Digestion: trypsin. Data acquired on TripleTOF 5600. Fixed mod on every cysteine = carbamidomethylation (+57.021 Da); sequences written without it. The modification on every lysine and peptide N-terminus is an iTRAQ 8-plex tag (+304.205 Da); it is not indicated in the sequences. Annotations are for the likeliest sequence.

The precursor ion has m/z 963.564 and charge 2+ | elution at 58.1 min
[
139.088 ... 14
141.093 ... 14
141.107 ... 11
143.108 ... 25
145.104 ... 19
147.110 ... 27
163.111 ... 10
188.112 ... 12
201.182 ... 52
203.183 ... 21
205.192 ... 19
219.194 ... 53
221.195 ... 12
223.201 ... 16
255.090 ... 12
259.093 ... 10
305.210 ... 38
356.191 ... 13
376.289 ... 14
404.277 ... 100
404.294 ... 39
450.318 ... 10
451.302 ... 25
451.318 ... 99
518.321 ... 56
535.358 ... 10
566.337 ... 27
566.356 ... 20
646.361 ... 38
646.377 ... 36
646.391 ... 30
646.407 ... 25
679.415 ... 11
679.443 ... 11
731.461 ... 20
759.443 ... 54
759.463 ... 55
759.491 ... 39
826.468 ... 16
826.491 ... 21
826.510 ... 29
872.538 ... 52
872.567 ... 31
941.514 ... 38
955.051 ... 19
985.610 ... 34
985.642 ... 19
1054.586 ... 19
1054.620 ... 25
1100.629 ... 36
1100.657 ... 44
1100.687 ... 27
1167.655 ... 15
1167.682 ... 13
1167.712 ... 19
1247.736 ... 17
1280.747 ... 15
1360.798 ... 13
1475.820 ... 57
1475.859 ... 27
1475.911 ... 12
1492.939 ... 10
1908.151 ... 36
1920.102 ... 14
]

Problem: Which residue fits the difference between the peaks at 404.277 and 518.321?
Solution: Taking the difference yields 114.044, in agreement with asparagine (N), residue mass 114.043.

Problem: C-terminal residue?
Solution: Lysine [K].

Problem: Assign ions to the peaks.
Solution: y_1 (451.318), y_2 (566.337), y_3 (679.443), y_4 (826.491), y_5 (941.514), y_6 (1054.620), y_7 (1167.682), y_8 (1280.747), b_1 (404.277), b_2 (518.321), b_3 (646.377), b_4 (759.463), b_5 (872.538), b_6 (985.642), b_7 (1100.657), b_8 (1247.736), b_9 (1360.798), b_10 (1475.859), a_1 (376.289), a_4 (731.461), prec-NH3^2 (955.051), int(NQL) (356.191), intact tag (305.210)

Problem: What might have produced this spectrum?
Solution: VNQLIIDFLDK
ID confidence: confident
Also possible: -

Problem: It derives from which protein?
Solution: AB hydrolase-1 domain-containing protein (Ahy_B03g066876, A0A445A5E1), residues 300 to 310; it is shared, with other genes numbering 1.